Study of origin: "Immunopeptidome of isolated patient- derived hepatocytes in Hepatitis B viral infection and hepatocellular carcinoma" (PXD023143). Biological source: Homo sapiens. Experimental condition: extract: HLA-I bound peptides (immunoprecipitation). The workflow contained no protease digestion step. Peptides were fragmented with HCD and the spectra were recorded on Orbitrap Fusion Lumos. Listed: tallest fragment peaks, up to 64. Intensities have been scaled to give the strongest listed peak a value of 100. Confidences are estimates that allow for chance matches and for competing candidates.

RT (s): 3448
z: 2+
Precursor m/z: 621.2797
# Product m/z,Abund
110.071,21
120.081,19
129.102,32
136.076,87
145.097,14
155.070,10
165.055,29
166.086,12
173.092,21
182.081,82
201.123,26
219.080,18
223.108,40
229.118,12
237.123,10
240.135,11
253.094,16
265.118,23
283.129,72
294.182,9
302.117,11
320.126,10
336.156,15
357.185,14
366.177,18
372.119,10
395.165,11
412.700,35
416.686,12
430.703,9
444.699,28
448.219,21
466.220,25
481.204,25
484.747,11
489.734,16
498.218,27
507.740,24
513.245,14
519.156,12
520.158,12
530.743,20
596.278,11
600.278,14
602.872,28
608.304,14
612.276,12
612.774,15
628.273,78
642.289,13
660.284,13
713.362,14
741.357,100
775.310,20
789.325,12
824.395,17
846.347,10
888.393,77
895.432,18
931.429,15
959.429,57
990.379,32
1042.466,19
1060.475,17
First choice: VEHDFIM(+15.99)ATY
ID confidence: confident
Modified residues: oxidation on M7 | Chemical formula: C56H80N12O18S | Intensity explained: 67% | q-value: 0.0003 | Precursor neutral mass: 1240.545 Da | Residues the ladder does not order: V1-E2
Peaks accounted for:
110.07  immonium H
120.08  immonium F
136.08  immonium Y
145.10  internal AT-CO
173.09  internal AT
182.08  y1
201.12  a2
219.08  internal M(+15.99)A
229.12  b2
253.09  internal HD
265.12  y2-H2O
283.13  y2
302.12  internal M(+15.99)AT-H2O
320.13  internal M(+15.99)AT
336.16  y3-H2O
366.18  b3
444.70  b7(2+)
481.20  b4
498.22  y8-H2O(2+)
513.25  internal HDFI
530.74  b9(2+)
596.28  y5-H2O
600.28  a5
612.28  precursor-H2O(2+)
612.77  precursor-H2O(2+) iso1
628.27  b5
713.36  a6
741.36  b6
824.40  b7-CH4SO
888.39  b7
895.43  b8-CH4SO
931.43  a8
959.43  b8
1042.47  b9-H2O
1060.48  b9